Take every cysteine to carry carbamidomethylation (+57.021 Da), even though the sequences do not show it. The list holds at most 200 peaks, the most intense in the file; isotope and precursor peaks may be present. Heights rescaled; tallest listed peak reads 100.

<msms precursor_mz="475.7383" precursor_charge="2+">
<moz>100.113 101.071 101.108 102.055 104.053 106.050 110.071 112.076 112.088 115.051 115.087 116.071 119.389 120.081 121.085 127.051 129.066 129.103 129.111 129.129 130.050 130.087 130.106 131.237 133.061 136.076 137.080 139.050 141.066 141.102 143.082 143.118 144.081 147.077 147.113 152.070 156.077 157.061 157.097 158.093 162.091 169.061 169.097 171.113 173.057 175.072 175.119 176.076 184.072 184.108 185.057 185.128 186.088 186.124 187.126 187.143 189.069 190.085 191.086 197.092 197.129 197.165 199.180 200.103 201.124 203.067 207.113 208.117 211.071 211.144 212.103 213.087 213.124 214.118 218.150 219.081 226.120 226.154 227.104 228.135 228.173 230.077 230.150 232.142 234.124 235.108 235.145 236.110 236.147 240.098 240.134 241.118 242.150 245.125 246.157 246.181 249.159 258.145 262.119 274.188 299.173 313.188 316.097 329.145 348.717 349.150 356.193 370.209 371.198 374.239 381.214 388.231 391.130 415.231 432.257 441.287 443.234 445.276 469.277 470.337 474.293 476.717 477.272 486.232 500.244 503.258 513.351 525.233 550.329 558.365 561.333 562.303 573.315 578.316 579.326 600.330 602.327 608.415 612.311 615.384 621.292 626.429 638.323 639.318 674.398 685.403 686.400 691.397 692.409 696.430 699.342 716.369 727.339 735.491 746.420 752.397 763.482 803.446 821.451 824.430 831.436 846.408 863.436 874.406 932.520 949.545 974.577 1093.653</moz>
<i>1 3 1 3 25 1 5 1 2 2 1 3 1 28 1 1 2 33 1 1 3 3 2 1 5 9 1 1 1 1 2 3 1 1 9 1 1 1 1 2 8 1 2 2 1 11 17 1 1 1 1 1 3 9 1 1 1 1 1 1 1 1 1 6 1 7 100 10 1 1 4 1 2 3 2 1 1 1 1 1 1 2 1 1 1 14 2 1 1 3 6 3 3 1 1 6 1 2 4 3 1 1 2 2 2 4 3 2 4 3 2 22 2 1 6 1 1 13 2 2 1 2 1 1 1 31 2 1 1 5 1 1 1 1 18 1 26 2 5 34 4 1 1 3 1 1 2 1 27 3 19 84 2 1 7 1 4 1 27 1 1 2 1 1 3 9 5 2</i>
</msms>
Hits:
- SFNVDNVR | confident, 99%
Modified residues: none
Elemental formula: C40H63N13O14
Monoisotopic mass: 949.4617 Da
Precursor error: +0.3 ppm
Share of listed intensity explained: 47%
Bonds covered: 7 of 7
Source protein: CCT-theta (Tb10.6k15.2330, Q38AE5)
Taxon: Trypanosoma brucei
Order not shown by the fragments: none
What each peak is:
y1	175.119
y2	274.188
y3	388.231
y4	503.258
y5	602.327
y6	716.369
y7	863.436
b2	235.108
b3	349.150
y1-NH3	158.093
y4-NH3	486.232
y6-NH3	699.342
y7-NH3	846.408
a2	207.113
internal NV-CO	186.124
internal NV	214.118
internal DN	230.077
internal FN-CO	234.124
internal FN	262.119
internal NVD	329.145
imm. R-NH3	112.088
imm. F	120.081
imm. F M+1	121.085
internal NV-CO M+1	187.126
a2 M+1	208.117
b2 M+1	236.110

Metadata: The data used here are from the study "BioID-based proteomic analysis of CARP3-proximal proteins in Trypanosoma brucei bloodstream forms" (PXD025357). Sample organism: Trypanosoma brucei. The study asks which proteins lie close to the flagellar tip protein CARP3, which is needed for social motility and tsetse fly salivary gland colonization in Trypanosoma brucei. Sample conditions: material: cells; time: bloodstream form. Digestion of the proteins employed trypsin. Instrument for these spectra: Q Exactive. Peaks come from MaxQuant's processed lists, in which most multiply charged fragments are given as 1+.